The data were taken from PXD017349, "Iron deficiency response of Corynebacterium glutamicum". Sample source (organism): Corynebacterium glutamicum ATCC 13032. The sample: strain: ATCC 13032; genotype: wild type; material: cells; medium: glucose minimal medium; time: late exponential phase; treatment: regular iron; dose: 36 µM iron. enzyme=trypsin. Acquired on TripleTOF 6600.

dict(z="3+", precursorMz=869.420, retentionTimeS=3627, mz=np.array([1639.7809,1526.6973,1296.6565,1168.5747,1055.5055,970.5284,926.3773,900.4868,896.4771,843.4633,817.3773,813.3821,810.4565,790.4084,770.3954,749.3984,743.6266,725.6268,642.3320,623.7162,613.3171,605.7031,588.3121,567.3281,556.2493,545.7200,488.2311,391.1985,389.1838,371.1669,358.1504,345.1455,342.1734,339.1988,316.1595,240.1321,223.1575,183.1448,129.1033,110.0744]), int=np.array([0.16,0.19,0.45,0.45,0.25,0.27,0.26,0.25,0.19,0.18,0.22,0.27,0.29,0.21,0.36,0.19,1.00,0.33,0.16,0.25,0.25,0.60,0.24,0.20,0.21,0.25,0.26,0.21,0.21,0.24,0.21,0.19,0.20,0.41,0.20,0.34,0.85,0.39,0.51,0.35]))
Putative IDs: {"HIGTDWSVAIDDKNYTSQEISAR": "60%", "something else": "40%"}
Measured neutral mass: 2605.238 Da
Matched peaks: 223.1575 (a2), 316.1595 (y3-NH3), 790.4084 (y7), 1168.5747 (y10), 1296.6565 (y11), 1526.6973 (y13), 1639.7809 (y14)